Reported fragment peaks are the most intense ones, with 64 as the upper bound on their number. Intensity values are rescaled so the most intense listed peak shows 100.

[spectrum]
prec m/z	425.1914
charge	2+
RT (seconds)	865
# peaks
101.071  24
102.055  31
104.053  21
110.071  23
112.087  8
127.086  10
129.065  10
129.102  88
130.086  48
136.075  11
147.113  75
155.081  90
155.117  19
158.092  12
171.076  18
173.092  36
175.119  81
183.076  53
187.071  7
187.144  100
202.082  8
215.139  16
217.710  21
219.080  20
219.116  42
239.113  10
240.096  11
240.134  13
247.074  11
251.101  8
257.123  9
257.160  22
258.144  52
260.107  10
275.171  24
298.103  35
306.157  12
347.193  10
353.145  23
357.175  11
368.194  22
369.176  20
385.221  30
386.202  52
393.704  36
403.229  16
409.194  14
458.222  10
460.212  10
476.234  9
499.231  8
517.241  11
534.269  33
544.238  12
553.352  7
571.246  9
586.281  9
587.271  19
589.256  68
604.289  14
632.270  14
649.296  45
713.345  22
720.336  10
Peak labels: {"129.102": "y1-H2O", "147.113": "y1", "183.076": "b2-H2O", "386.202": "y3-NH3", "258.144": "y2-NH3", "130.086": "y1-NH3", "649.296": "y5", "173.092": "a2", "298.103": "b3-H2O", "534.269": "y4", "102.055": "a1", "385.221": "y3-H2O", "101.071": "immonium Q", "275.171": "y2", "257.160": "y2-H2O", "104.053": "immonium M", "403.229": "y3", "632.270": "y5-NH3", "517.241": "y4-NH3", "720.336": "y6"}
Suggested sequence: EADMQQK
Confidence: very high
Modified residues: none
Molecular formula: C33H56N10O14S
Mass error: -1.8 ppm
Bond coverage: 6 of 6
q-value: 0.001
Source protein: Cytoplasmic dynein 1 intermediate chain 1 (DYNC1I1, O14576)
Location: 36-42
Taxon: Homo sapiens
Order not fixed by the main ion series: none

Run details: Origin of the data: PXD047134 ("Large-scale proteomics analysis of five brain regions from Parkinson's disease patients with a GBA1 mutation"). The sample under study is from Homo sapiens. Peptides were generated by digestion with trypsin. Fragmentation: HCD; instrument: Q Exactive HF.